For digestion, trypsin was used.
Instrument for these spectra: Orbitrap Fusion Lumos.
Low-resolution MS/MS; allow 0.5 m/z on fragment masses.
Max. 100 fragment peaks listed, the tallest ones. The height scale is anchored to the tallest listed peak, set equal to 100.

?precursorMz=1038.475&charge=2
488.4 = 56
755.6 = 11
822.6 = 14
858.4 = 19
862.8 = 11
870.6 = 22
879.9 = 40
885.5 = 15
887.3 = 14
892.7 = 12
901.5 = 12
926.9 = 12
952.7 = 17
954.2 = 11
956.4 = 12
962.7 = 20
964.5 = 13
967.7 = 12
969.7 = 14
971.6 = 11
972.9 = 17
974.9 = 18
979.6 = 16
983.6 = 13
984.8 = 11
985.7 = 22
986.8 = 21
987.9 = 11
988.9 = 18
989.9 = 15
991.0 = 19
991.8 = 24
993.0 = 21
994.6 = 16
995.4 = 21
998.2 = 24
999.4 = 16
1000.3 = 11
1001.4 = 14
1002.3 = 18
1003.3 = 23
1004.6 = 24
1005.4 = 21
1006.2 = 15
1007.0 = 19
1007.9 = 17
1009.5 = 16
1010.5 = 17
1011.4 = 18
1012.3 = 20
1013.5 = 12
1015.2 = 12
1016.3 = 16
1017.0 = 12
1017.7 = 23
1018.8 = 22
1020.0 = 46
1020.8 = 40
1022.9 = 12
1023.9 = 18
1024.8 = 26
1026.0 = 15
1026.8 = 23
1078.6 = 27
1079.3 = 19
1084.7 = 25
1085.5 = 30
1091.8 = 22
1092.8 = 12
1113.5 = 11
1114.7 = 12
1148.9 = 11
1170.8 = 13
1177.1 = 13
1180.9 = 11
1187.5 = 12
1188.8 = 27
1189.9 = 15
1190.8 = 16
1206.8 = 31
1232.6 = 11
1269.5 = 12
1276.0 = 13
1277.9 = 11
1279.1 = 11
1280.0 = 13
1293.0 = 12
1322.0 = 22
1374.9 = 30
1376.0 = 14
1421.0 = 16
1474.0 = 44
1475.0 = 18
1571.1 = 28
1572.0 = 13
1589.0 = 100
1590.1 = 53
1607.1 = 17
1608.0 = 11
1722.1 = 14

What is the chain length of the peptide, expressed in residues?
Length: 17 residues.

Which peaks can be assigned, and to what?
488.4 -> y4, 962.7 -> y8, 1091.8 -> y9, 1206.8 -> y10, 1322.0 -> y11, 1421.0 -> y12, 1607.1 -> y13, 1722.1 -> y14, 974.9 -> y16²⁺, 755.6 -> b6, 870.6 -> b7, 985.7 -> b8, 1114.7 -> b9, 1374.9 -> b11, 1474.0 -> b12, 1589.0 -> b13, 967.7 -> b8-H2O, 1571.1 -> b13-H2O, 1092.8 -> y9 M+1, 1376.0 -> b11 M+1, 1475.0 -> b12 M+1, 1572.0 -> b13-H2O M+1, 1590.1 -> b13 M+1, 1608.0 -> y13 M+1

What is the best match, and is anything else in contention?
KPEDWVDDEFIVDPEDK
Confidence: almost certain
Lower-ranked matches: -

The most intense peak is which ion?
At m/z 1589.0: b13, corresponding to the first 13 residues (KPEDWVDDEFIVD), charge 1+.

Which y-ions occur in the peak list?
y4, y8, y9, y10, y11, y12, y13, y14 and y16.

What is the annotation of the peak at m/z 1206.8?
The ion y10 gives the peak at m/z 1206.8; it corresponds to the last 10 residues (DEFIVDPEDK), charge 1+.

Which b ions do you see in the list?
b6, b7, b8, b9, b11, b12 and b13.